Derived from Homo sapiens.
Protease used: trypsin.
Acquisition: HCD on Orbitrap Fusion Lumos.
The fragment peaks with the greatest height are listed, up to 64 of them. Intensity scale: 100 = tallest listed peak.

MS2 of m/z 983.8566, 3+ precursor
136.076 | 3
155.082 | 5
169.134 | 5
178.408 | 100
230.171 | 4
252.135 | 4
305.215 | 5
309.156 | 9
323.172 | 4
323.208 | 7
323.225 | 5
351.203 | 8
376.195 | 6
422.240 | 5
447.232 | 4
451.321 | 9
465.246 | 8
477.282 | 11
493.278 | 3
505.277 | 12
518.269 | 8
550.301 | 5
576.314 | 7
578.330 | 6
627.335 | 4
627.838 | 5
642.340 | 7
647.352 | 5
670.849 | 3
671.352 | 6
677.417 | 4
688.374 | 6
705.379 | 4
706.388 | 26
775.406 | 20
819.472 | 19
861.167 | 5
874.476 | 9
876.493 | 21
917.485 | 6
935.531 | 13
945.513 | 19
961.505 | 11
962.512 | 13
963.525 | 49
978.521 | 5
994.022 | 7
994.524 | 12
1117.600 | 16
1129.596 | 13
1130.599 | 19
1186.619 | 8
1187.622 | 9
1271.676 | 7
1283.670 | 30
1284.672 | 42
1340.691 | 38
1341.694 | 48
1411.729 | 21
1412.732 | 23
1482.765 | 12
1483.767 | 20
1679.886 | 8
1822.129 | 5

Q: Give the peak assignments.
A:
376.195	y4
447.232	y5
518.269	y6
688.374	y8
775.406	y9
874.476	y10
961.505	y11
1129.596	y13
1186.619	y14
1283.670	y15
642.340	y15++
1340.691	y16
670.849	y16++
1411.729	y17
1482.765	y18
994.022	y24++
465.246	b1
578.330	b2
706.388	b3
819.472	b4
876.493	b5
963.525	b6
1117.600	b8
1271.676	b10
671.352	y8-NH3
935.531	a6
155.082	int PG
252.135	int PGP
309.156	int PGPG
323.172	int PGPA
351.203	int PGPV
422.240	int PGPVA
493.278	int PGPVAA
505.277	int PGPGPV
305.215	whole tag
962.512	y11 iso1
994.524	y24++ iso1
1187.622	y14 iso1
1284.672	y15 iso1
1341.694	y16 iso1
1412.732	y17 iso1
1483.767	y18 iso1

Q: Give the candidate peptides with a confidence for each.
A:
1. (+304.21)-C(+57.02)LQLGSPGPGPVAAGPGPASVSGLAAGSGR (99%)